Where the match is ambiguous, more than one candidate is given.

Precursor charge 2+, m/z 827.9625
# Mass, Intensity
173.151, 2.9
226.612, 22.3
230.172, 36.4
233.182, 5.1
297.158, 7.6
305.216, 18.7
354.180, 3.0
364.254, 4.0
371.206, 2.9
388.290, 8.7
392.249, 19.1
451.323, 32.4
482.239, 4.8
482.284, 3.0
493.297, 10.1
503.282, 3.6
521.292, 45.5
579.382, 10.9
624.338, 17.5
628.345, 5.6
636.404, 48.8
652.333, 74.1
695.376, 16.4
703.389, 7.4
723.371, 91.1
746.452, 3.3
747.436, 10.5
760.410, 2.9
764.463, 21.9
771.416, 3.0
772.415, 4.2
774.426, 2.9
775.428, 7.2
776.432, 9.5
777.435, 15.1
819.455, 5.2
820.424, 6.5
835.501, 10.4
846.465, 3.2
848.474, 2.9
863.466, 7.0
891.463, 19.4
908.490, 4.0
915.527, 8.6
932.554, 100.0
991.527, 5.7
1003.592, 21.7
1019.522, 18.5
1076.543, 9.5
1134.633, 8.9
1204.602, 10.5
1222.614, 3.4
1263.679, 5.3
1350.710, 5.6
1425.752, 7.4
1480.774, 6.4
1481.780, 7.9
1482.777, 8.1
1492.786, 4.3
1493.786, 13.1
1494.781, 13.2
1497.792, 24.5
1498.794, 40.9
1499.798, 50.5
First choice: (tmtpro)-SEMAPAQGQK(tmtpro) (0.99)
Precursor error: +6.0 ppm
Explained intensity: 67%
Bonds covered: 9 of 9
Protein match: Ribosome-binding protein 1 (Rrbp1, Q99PL5)
Position in protein: 803-812
Precursor neutral mass: 1653.910 Da
Order not shown by the fragments: none
Interpreted peaks: 451.323 is y1, 579.382 is y2, 636.404 is y3, 764.463 is y4, 835.501 is y5, 932.554 is y6, 1003.592 is y7, 1134.633 is y8, 1263.679 is y9, 392.249 is b1, 521.292 is b2, 652.333 is b3, 723.371 is b4, 820.424 is b5, 891.463 is b6, 1019.522 is b7, 1076.543 is b8, 1204.602 is b9, 746.452 is y4-H2O, 747.436 is y4-NH3, 915.527 is y6-NH3, 503.282 is b2-H2O, 364.254 is a1, 493.297 is a2, 624.338 is a3, 695.376 is a4, 863.466 is a6, 991.527 is a7, 819.455 is p-NH3++, 297.158 is internal PAQ, 354.180 is internal PAQG, 482.239 is internal PAQGQ, 305.216 is cleaved tag

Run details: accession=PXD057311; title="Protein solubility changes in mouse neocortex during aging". The specimen is from Mus musculus. Sample details: run type: fraction series; material: neocortex; fraction: basic pH fraction 64. For digestion, trypsin was used. The spectra come from Orbitrap Exploris 480, and fragmentation was by HCD.